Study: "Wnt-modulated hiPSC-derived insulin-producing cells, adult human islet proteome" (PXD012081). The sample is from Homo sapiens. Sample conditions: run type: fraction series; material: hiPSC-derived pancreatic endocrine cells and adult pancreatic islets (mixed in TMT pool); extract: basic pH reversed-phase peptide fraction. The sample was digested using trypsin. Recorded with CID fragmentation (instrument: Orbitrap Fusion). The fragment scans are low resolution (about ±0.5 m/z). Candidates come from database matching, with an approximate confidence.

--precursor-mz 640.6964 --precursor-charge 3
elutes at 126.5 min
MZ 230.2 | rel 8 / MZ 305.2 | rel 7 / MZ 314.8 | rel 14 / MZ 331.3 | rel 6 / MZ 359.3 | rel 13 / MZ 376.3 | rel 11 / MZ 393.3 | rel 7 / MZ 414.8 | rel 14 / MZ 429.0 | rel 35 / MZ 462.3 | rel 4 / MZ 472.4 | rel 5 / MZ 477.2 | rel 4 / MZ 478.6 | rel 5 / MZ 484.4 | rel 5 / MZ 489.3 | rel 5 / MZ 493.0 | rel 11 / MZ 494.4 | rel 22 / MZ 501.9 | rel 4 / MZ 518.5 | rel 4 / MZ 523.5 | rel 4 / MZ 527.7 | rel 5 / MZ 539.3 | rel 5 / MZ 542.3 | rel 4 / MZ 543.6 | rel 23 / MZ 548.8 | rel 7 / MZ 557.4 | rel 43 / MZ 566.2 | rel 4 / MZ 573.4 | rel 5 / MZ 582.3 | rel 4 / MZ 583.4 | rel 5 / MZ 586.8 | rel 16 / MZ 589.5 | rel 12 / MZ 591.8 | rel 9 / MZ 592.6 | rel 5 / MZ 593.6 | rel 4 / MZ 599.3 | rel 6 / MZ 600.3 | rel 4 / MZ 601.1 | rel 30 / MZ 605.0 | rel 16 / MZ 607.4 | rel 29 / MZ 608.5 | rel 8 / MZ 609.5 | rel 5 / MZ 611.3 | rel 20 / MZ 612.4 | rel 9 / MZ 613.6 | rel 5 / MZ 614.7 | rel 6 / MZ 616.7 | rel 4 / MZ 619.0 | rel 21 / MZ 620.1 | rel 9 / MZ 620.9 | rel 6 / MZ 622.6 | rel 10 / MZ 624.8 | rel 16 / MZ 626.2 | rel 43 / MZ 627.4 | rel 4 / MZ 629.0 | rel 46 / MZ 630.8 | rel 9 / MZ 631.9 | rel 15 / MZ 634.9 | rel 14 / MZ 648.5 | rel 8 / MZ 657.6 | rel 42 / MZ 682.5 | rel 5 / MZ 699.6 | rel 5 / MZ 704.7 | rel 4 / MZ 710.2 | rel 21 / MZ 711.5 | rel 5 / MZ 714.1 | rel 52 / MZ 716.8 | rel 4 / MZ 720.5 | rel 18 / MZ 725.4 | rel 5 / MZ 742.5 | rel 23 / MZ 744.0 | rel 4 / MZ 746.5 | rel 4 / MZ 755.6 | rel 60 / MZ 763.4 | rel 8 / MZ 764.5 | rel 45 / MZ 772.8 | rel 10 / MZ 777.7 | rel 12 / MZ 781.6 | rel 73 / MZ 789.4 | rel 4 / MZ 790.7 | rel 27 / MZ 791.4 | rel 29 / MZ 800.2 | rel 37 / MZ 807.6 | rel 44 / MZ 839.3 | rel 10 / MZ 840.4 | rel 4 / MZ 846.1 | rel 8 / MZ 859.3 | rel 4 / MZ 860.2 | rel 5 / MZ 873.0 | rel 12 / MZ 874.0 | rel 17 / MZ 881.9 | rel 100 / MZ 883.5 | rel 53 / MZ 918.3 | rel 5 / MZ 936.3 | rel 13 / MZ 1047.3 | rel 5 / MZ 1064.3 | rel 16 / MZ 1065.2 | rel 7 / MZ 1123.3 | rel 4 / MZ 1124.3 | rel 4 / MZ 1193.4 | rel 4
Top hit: [TMT6plex]-ELRVEQESLLTAFR (confidence 0.99)
Formula: C82[13C]4H143N22[15N]O26
Monoisotopic mass: 1919.0679 Da
Precursor error: -0.3 ppm
Matched intensity: 44%
Bonds covered: 12 of 13
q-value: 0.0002
Protein: Ataxin-10 (ATXN10, Q9UBB4)
Position in protein: 120-133
Protein's organism: Homo sapiens
Residues the ladder does not order: V4-E5
Assigned peaks: 305.2 y2-NH3, 314.8 b3²⁺, 331.3 a1, 359.3 b1, 376.3 y3-NH3, 393.3 y3, 429.0 b5²⁺, 472.4 b2, 493.0 b6²⁺, 494.4 y4, 557.4 b7²⁺, 589.5 y5-H2O, 601.1 b8²⁺, 607.4 y5, 608.5 y5 iso1, 634.9 p-H2O³⁺, 648.5 b9-H2O²⁺, 657.6 b9²⁺, 714.1 b10²⁺, 720.5 y6, 755.6 b11-H2O²⁺, 764.5 b11²⁺, 781.6 y13²⁺, 800.2 b12²⁺, 807.6 y7, 874.0 b13²⁺